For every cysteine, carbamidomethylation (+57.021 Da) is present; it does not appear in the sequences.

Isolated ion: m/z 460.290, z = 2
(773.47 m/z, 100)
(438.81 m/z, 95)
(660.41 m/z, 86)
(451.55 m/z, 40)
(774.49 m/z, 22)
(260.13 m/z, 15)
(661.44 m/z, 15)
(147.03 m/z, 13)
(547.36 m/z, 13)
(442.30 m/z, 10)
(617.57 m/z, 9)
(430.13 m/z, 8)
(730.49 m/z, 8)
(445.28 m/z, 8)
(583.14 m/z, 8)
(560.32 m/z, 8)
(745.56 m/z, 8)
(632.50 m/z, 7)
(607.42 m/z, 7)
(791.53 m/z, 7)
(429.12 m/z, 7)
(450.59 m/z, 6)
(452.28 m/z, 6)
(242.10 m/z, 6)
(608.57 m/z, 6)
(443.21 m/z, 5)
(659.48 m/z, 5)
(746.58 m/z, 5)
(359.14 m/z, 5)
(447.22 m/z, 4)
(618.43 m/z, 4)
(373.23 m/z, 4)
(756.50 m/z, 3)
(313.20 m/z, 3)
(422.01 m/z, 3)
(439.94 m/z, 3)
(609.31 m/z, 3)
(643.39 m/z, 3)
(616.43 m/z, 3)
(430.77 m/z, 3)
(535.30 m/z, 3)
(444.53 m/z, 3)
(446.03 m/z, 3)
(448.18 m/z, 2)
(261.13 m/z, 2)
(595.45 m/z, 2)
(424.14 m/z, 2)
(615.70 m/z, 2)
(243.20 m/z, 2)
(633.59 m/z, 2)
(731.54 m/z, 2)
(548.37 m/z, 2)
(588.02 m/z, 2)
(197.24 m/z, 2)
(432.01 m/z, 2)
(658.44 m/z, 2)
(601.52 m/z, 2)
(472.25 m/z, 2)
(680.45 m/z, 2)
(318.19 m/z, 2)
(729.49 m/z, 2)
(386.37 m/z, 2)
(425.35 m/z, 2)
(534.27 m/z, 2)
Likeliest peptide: (carb)-LRYAILK
Confidence: high
Modified residues: carbamylation on the N-terminus
Theoretical neutral mass: 918.5651 Da
Explained intensity: 52%
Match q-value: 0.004
Species: Bacillus subtilis
Observed mass: 918.565 Da
Matched peaks:
m/z 147.03: y1
m/z 260.13: y2
m/z 313.20: b2
m/z 373.23: y3
m/z 451.55: precursor-H2O^2+
m/z 547.36: b4
m/z 548.37: b4 isotope
m/z 607.42: y5
m/z 643.39: b5-NH3
m/z 660.41: b5
m/z 661.44: b5 isotope
m/z 756.50: b6-NH3
m/z 773.47: b6
m/z 774.49: b6 isotope

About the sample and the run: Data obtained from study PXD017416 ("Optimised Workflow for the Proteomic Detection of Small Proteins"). Organism of origin: Bacillus subtilis subsp. subtilis str. 168. The protein sample was treated with trypsin for digestion. Tandem mass spectra were obtained by CID. Fragment masses are of low resolution, good to about 0.5 m/z.